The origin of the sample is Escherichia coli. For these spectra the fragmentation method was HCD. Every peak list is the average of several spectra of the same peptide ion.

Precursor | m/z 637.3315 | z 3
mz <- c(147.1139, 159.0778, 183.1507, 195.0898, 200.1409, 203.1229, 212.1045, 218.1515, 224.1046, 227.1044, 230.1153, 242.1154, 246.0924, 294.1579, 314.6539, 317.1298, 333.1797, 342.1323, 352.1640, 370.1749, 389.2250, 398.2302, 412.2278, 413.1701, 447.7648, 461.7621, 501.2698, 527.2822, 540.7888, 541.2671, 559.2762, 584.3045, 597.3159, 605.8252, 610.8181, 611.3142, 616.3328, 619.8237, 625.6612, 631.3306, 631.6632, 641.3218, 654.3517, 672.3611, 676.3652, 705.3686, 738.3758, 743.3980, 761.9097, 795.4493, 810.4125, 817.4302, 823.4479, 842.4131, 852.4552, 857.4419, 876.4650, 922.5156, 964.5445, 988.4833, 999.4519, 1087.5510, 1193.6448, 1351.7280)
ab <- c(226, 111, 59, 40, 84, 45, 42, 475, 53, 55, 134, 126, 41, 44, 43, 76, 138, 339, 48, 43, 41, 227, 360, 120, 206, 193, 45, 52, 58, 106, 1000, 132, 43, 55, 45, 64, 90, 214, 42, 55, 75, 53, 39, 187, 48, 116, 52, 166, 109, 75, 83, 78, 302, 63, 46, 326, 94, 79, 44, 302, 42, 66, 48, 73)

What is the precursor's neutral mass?
1908.973 Da; that is (m/z − 1.00728) times 3.

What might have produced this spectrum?
GTTQLKGHVMNALPEDAK
Estimated probability: 99%

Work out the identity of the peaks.
y1 147.1139
b2 159.0778
internal GH 195.0898
y2-H2O 200.1409
internal TQ-H2O 212.1045
y2 218.1515
internal PE 227.1044
internal TQ 230.1153
b3-H2O 242.1154
internal MN 246.0924
internal GHV 294.1579
internal MNA 317.1298
y3 333.1797
internal PED 342.1323
b4-H2O 370.1749
b8²⁺ 412.2278
internal PEDA 413.1701
b9²⁺ 461.7621
b5 501.2698
b10²⁺ 527.2822
y5-H2O 541.2671
y5 559.2762
b11²⁺ 584.3045
b12-H2O²⁺ 610.8181
b12-NH3²⁺ 611.3142
b12²⁺ 619.8237
precursor-H2O³⁺ 631.3306
precursor-NH3³⁺ 631.6632
y12²⁺ 641.3218
y6-H2O 654.3517
y6 672.3611
b13²⁺ 676.3652
y13²⁺ 705.3686
y7 743.3980
y14²⁺ 761.9097
a8 795.4493
y15-NH3²⁺ 817.4302
b8 823.4479
y8 857.4419
y16²⁺ 876.4650
b9 922.5156
y9 988.4833
y10 1087.5510
b13 1351.7280

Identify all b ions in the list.
b2, b5, b8, b9, b10, b11, b12 and b13.

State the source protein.
Mannitol-1-phosphate 5-dehydrogenase (mtlD, P09424), residues 126 to 143.

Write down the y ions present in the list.
y1, y2, y3, y5, y6, y7, y8, y9, y10, y12, y13, y14 and y16.